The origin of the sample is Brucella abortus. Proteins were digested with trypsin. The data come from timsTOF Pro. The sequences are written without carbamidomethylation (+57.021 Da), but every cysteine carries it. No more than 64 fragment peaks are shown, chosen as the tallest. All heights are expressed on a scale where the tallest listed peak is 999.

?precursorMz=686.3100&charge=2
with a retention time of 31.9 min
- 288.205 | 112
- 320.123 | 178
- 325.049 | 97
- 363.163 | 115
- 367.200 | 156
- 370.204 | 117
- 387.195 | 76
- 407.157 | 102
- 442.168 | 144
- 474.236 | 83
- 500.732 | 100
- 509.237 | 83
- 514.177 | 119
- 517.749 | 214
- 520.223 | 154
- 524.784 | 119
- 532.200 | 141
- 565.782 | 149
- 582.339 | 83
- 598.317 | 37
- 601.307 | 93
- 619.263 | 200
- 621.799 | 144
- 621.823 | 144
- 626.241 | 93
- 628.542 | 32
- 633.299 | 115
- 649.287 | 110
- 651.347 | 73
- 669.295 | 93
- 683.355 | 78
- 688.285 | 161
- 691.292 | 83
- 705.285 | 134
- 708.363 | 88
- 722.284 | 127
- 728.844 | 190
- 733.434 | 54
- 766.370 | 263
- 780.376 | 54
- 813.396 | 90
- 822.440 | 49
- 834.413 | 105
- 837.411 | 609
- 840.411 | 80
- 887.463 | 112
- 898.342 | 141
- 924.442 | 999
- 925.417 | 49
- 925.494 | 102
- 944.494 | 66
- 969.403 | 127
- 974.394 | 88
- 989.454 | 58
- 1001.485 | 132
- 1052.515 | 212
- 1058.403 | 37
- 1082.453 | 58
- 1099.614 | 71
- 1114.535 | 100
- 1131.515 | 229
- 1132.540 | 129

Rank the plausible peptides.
{"GDFQSADFSEIR": 0.99}

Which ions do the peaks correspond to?
y8 (924.442), y7 (837.411), y6 (766.370), y9-H2O++ (517.749), y9 (1052.515), b3 (320.123), y2 (288.205), y11-NH3++ (649.287), y5 (651.347)

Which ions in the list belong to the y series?
y2, y5, y6, y7, y8 and y9.

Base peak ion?
Peak at m/z 924.442, assigned y8: the last 8 residues (SADFSEIR), charge 1+.

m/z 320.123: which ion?
The ion b3 accounts for m/z 320.123: the first 3 residues (GDF), charge 1+.